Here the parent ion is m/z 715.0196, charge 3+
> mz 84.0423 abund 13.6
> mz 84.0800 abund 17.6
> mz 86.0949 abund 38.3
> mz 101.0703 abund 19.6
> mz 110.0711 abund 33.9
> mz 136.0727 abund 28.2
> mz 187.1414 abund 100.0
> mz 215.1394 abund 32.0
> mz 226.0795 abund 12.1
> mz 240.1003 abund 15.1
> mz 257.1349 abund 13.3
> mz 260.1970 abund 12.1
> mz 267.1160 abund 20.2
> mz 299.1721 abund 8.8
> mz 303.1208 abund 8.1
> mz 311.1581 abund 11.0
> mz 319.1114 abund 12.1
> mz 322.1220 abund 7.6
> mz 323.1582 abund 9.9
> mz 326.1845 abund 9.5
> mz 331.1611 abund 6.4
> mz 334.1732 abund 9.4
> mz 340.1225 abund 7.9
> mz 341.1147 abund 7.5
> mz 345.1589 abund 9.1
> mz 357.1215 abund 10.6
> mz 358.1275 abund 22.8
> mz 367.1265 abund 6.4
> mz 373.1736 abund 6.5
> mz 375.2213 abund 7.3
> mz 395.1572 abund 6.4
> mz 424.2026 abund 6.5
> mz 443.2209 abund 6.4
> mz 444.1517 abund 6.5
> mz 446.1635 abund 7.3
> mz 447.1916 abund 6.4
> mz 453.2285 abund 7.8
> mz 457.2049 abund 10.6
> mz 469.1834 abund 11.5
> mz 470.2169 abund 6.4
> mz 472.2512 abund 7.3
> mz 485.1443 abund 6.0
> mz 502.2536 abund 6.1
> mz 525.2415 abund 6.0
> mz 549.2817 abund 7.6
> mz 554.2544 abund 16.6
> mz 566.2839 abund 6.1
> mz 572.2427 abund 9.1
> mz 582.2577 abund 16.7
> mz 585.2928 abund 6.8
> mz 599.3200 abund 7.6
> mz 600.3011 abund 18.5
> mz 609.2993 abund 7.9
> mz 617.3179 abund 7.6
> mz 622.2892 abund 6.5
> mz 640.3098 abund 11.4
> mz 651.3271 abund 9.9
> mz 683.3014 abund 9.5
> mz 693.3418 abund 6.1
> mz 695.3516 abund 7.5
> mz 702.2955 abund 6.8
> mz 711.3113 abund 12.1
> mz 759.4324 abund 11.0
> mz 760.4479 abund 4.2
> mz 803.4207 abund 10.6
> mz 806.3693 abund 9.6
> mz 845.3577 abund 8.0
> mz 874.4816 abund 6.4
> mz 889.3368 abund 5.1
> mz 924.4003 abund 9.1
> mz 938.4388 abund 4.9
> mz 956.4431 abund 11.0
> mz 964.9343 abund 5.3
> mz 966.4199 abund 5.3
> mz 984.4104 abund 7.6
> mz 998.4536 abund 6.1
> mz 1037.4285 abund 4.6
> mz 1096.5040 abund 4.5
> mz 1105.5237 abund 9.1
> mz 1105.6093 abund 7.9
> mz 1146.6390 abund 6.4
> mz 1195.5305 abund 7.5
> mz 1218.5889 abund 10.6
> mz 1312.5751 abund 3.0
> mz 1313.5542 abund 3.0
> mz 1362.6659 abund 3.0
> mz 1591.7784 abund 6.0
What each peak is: immonium E-H2O = 84.0423; immonium K-NH3 = 84.0800; immonium L/I = 86.0949; immonium Q = 101.0703; immonium H = 110.0711; a(2) = 187.1414; b(2) = 215.1394; y(2) = 260.1970; int. LC[+57.0215]A = 345.1589; int. QND = 358.1275; y(3) = 375.2213; int. VQND = 457.2049; y(4)-NH3 = 472.2512; y(5)-H2O = 599.3200; y(5)-NH3 = 600.3011; y(5) = 617.3179; b(6)-H2O = 683.3014; y(7) = 803.4207; y(8) = 874.4816; y(17)-NH3^2+ = 956.4431; y(17)^2+ = 964.9343; y(10) = 1105.5237; y(11) = 1218.5889
Candidate sequences:
1) TLELDESHLC[+57.0215]AASVQNDIK (probable, 90%)
Molecular formula: C89H147N25O34S
Calculated mass: 2142.0263 Da
Precursor error: +5.0 ppm
Explained intensity: 44%
Backbone bonds with an ion: 8 of 18
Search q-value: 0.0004
Order not fixed by the main ion series: T1-L2, E3-H8, C10-A11, S13-V14, Q15-N16, I18-K19

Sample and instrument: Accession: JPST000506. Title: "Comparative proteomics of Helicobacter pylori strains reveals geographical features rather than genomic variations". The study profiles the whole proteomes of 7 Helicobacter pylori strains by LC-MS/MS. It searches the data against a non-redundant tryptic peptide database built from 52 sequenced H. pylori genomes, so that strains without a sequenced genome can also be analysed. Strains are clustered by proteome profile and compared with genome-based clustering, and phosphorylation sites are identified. Experimental condition: organism: Helicobacter pylori. Proteolysis was carried out with trypsin.